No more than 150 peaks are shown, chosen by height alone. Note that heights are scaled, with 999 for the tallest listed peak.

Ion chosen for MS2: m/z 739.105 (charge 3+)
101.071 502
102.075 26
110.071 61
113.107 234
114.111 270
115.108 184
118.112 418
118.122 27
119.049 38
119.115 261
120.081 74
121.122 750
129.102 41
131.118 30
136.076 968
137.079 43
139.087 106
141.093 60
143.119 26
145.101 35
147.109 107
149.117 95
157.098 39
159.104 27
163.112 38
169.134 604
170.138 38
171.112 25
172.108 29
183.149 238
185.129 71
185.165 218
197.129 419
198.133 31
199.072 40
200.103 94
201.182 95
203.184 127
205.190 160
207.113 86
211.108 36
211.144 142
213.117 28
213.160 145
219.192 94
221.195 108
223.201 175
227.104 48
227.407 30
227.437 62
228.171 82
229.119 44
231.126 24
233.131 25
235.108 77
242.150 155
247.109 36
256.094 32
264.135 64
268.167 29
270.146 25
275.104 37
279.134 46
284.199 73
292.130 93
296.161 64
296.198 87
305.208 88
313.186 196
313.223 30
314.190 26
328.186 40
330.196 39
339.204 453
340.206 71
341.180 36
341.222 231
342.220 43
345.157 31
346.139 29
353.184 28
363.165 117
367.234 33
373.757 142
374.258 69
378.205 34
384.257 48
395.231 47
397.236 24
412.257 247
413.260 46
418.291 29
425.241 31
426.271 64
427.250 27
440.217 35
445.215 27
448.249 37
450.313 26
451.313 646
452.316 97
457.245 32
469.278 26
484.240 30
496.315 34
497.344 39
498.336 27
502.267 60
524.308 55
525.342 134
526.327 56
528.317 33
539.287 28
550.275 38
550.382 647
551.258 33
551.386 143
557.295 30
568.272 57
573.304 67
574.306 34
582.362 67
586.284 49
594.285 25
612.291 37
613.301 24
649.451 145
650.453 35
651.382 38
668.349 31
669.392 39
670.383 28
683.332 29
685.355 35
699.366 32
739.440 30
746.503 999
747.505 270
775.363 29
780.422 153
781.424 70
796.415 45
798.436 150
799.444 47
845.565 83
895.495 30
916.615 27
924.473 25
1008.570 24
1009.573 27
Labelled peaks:
451.313,y1
550.382,y2
649.451,y3
746.503,y4
373.757,y4++
845.565,y5
916.615,y6
213.160,b2
341.222,b3
412.257,b4
525.342,b5
582.362,b6
669.392,b7
798.436,b8
895.495,b9
1008.570,b10
395.231,b4-NH3
651.382,b7-H2O
780.422,b8-H2O
185.165,a2
313.223,a3
497.344,a5
143.119,int LG-CO
169.134,int VP-CO
171.112,int LG
172.108,int QA-CO
183.149,int PI-CO
185.129,int AL
197.129,int VP
200.103,int QA
207.113,int YA-CO
211.144,int PI
227.104,int EP
235.108,int YA
242.150,int LQ
264.135,int QY-CO
268.167,int AVP
292.130,int QY
296.198,int VPV
313.186,int LQA
339.204,int PIQ
363.165,int QYA
367.234,int AVPV
426.271,int LQAL
502.267,int PIQY
573.304,int PIQYA
101.071,immonium Q
136.076,immonium Y
113.107,tag reporter
114.111,tag reporter
115.108,tag reporter
118.112,tag reporter
118.122,tag reporter
119.115,tag reporter
121.122,tag reporter
102.075,immonium Q 13C
137.079,immonium Y 13C
170.138,int VP-CO 13C
198.133,int VP 13C
314.190,int LQA 13C
340.206,int PIQ 13C
374.258,y4++ 13C
413.260,b4 13C
452.316,y1 13C
551.386,y2 13C
574.306,int PIQYA 13C
650.453,y3 13C
747.505,y4 13C
781.424,b8-H2O 13C
799.444,b8 13C
1009.573,b10 13C
Candidate: VLQALGSEPIQYAVPVVK(itraq8), very strong
Mods: an iTRAQ 8-plex tag on K18
Molecular formula: C96[13C]7H171N24[15N]O28
Bonds covered: 15 of 17
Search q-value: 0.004
Measured neutral mass: 2214.293 Da

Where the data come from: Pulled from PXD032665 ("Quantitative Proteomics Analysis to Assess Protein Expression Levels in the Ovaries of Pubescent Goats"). The sample analysed here came from Capra hircus. Digestion protease: trypsin. For these measurements the instrument was Q Exactive HF.